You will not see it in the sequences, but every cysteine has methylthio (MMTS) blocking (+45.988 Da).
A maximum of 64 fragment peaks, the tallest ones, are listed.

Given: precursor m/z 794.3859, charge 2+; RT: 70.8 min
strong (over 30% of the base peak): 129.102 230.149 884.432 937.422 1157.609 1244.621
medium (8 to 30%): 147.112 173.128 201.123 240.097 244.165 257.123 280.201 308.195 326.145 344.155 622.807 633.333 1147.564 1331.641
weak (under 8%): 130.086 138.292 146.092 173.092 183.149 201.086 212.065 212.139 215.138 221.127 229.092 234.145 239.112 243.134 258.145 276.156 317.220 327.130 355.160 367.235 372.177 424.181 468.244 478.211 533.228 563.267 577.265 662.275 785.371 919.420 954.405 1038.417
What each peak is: 147.112: y1 +K | 276.156: y2 +E | 563.267: y5 +SAE | 937.422: y8 +PNY | 1147.564: y10 +PI | 1244.621: y11 +P | 622.807: y11^2 | 1331.641: y12 +S | 257.123: b2 +QQ | 344.155: b3 +S | 129.102: y1-18 | 130.086: y1-17 | 258.145: y2-18 | 919.420: y8-18 | 239.112: b2-18 | 240.097: b2-17 | 326.145: b3-18 | 327.130: b3-17 | 424.181: b4-17 | 633.333: b6-18 | 785.371: parent-18^2 | 173.092: internal-AE-28 | 201.086: internal-AE | 308.195: internal-PPI | 662.275: internal-PNYSAE
Candidate sequences:
- QQSPPIPNYSAEEK (0.99)
Mods: none | Precursor error: -0.3 ppm | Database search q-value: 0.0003 | Residues whose order the peaks leave open: P5-I6, P7-Y9, S10-E12

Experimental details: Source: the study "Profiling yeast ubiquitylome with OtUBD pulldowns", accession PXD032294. Source species: Saccharomyces cerevisiae. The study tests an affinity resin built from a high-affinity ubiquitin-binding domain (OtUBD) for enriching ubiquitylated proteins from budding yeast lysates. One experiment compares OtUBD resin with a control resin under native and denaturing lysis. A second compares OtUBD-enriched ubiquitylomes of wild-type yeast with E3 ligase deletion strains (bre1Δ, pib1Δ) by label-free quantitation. Conditions of this sample: material: whole cell lysate, affinity pulldown eluate; medium: YPD; time: mid-exponential phase. Protein digestion was performed with trypsin. Instrument of acquisition: Q Exactive.